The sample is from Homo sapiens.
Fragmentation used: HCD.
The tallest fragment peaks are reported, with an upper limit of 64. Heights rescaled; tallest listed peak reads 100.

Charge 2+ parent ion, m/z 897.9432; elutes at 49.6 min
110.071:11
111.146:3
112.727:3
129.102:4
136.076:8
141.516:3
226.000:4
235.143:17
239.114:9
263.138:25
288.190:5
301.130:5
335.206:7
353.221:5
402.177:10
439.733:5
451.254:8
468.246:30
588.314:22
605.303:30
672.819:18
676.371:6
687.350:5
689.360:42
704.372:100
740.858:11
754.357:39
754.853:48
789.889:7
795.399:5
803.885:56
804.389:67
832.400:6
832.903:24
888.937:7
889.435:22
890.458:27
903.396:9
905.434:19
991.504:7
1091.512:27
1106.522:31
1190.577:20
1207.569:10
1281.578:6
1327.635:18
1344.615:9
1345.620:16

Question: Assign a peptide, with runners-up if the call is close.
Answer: (pyro)-QKLDHVWTDTHYVGL
Probability: 99%

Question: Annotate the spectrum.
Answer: 704.37 is b6 | 804.39 is y7 | 803.89 is b13++ | 754.85 is b12++ isotope | 689.36 is y6 | 754.36 is b12++ | 1106.52 is b9 | 605.30 is b5 | 468.25 is b4 | 890.46 is b7 | 1091.51 is y9 | 263.14 is YV internal | 889.44 is parent-NH3++ | 588.31 is y5 | 1190.58 is y10 | 905.43 is y8 | 672.82 is b11++ | 1327.64 is y11 | 235.14 is YV-CO internal | 110.07 is imm H | 1207.57 is b10 | 402.18 is THY internal | 1344.62 is b11 | 239.11 is TH internal | 136.08 is imm Y | 451.25 is y4 | 335.21 is b3-H2O | 888.94 is parent-H2O++ | 991.50 is b8 | 832.40 is b14++ | 301.13 is HY internal | 687.35 is b6-NH3 | 288.19 is y3 | 353.22 is b3